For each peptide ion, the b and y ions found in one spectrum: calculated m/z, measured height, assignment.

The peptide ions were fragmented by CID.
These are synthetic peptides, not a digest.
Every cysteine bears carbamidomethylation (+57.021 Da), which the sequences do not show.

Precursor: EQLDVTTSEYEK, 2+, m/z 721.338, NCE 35
258.108 [3] [b2];
276.155 [2] [y2];
371.193 [2] [b3];
439.219 [7] [y3];
536.246 [1] [y9^2];
568.261 [14] [y4];
585.288 [7] [b5];
592.788 [4] [y10^2];
655.293 [24] [y5];
656.817 [8] [y11^2];
686.336 [5] [b6];
756.341 [27] [y6];
787.383 [2] [b7];
857.389 [100] [y7];
874.415 [1] [b8];
956.457 [22] [y8];
1071.484 [19] [y9];
1184.568 [14] [y10];
1295.564 [2] [b11]

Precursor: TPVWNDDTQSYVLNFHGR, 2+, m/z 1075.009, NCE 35
369.199 [9] [y3];
484.255 [6] [b4];
516.268 [16] [y4];
598.298 [6] [b5];
610.812 [1] [y10^2];
630.311 [31] [y5];
713.325 [16] [b6];
718.849 [3] [y12^2];
743.395 [60] [y6];
776.363 [3] [y13^2];
828.352 [26] [b7];
833.384 [7] [y14^2];
842.463 [31] [y7];
926.424 [77] [y15^2];
929.400 [6] [b8];
959.442 [1] [b16^2];
975.958 [43] [y16^2];
1005.526 [21] [y8];
1024.485 [17] [y17^2];
1057.458 [100] [b9];
1092.558 [33] [y9];
1144.491 [3] [b10];
1220.617 [16] [y10];
1307.554 [6] [b11];
1321.665 [44] [y11];
1406.622 [9] [b12];
1436.692 [27] [y12];
1519.706 [6] [b13];
1551.719 [16] [y13];
1633.749 [4] [b14];
1665.762 [20] [y14];
1780.818 [4] [b15];
1851.841 [9] [y15];
1917.877 [9] [b16];
1950.909 [3] [y16]

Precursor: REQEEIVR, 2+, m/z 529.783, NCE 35
175.119 [44] [y1];
258.661 [1] [y4^2];
274.187 [7] [y2];
286.151 [11] [b2];
336.651 [2] [b5^2];
387.271 [59] [y3];
393.193 [3] [b6^2];
414.210 [8] [b3];
442.727 [2] [b7^2];
451.733 [9] [y7^2];
516.314 [57] [y4];
543.252 [40] [b4];
645.357 [14] [y5];
672.295 [81] [b5];
773.415 [28] [y6];
785.379 [64] [b6];
884.447 [100] [b7];
902.458 [35] [y7]

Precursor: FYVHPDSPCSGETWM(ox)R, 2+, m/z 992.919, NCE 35
547.266 [30] [b4];
609.281 [6] [y4];
719.790 [8] [y12^2];
759.346 [21] [b6];
788.319 [21] [y13^2];
837.854 [8] [y14^2];
846.378 [11] [b7];
882.377 [4] [y7];
919.385 [2] [y15^2];
943.431 [2] [b8];
1139.461 [13] [y9];
1226.493 [34] [y10];
1341.520 [6] [y11];
1376.558 [9] [b12];
1438.573 [100] [y12];
1575.631 [4] [y13]